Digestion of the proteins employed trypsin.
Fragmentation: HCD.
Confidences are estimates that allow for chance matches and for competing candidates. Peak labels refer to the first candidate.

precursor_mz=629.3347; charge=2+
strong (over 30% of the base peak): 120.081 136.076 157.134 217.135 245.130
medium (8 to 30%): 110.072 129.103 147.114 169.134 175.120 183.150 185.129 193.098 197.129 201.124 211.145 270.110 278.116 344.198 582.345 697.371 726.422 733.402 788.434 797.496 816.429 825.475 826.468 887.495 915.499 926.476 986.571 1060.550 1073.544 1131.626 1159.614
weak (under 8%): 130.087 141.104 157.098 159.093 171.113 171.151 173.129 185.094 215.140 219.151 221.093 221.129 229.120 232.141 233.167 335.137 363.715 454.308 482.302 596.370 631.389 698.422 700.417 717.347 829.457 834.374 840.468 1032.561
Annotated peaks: 120.081 (F immonium); 157.134 (a2); 175.120 (y1); 185.129 (b2); 582.345 (y4); 697.371 (y5); 926.476 (y7); 1073.544 (y8)
Top candidate: AIFTQDFIFR - 98%
Mods: none; Molecular formula: C61H88N14O15; Calculated mass: 1256.6554 Da; Share of listed intensity explained: 26%; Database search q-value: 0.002; Precursor neutral mass: 1256.655 Da; Order not shown by the fragments: A1-I2, T4-Q5, F7-F9